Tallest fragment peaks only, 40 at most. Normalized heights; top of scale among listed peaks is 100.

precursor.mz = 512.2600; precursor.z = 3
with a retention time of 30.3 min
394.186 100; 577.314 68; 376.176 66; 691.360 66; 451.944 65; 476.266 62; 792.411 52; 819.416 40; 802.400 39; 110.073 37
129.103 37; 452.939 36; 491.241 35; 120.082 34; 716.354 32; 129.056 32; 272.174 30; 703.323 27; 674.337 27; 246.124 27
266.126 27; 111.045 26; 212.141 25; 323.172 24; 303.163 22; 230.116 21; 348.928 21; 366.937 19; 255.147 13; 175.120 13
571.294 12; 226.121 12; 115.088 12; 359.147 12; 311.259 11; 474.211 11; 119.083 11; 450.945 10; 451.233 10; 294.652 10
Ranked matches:
1) HQQPPQQNTGFPR (99%)
Formula: C66H99N23O20
Precursor error: +9.4 ppm
Protein match: Caprin-1 (CAPRIN1, Q14444)
Location: 587-599
Organism: Homo sapiens
Neutral mass: 1533.758 Da
Fragment annotation:
394.186 100 b3; 577.314 68 y5; 376.176 66 b3-H2O; 691.360 66 y6; 451.944 65 unknown; 476.266 62 y4; 792.411 52 unknown; 819.416 40 y7; 802.400 39 unknown; 110.073 37 imm(H)
129.103 37 unknown; 452.939 36 unknown; 491.241 35 b4; 120.082 34 imm(F); 716.354 32 b6; 129.056 32 unknown; 272.174 30 y2; 703.323 27 unknown; 674.337 27 y6-NH3; 246.124 27 b4^2
266.126 27 b2; 111.045 26 unknown; 212.141 25 unknown; 323.172 24 int(QPP); 303.163 22 unknown; 230.116 21 unknown; 348.928 21 unknown; 366.937 19 unknown; 255.147 13 y2-NH3; 175.120 13 y1
571.294 12 y10^2; 226.121 12 int(QP); 115.088 12 unknown; 359.147 12 unknown; 311.259 11 unknown; 474.211 11 b4-NH3; 119.083 11 unknown; 450.945 10 unknown; 451.233 10 int(QQPP); 294.652 10 b5^2

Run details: The sample under study is from Homo sapiens. MS/MS fragmentation: HCD.